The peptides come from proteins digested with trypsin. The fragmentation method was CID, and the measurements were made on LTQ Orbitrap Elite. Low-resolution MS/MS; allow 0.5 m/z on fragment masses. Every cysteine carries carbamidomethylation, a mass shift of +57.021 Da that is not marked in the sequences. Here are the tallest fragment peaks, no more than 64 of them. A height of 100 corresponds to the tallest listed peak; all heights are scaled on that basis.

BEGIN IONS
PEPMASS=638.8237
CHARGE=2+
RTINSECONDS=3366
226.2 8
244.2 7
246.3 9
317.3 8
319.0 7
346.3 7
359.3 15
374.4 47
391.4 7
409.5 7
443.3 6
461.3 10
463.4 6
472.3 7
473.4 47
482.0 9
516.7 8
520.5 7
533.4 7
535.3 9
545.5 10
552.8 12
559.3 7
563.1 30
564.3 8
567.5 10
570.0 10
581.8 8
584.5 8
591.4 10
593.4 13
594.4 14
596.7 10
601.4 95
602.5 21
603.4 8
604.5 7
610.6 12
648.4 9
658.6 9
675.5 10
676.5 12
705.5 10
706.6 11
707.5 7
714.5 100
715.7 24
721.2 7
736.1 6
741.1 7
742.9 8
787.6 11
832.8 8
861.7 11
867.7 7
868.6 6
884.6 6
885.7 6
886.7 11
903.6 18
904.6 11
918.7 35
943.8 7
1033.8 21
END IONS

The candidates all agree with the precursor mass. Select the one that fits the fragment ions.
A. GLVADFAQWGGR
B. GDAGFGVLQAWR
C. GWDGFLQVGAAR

C = GWDGFLQVGAAR. Ion matches (b and y): 2 for A, 5 for B and 15 for C.

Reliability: 0.99
Assignments:
226.2  b2-H2O
244.2  b2
246.3  y2
317.3  y3
359.3  b3
374.4  y4
473.4  y5
535.3  a5
545.5  b5-H2O
584.5  y6-NH3
601.4  y6
602.5  y6 isotope
610.6  y11++
676.5  b6
714.5  y7
715.7  y7 isotope
787.6  b7-NH3
861.7  y8
886.7  b8-NH3
903.6  b8
904.6  b8 isotope
918.7  y9
1033.8  y10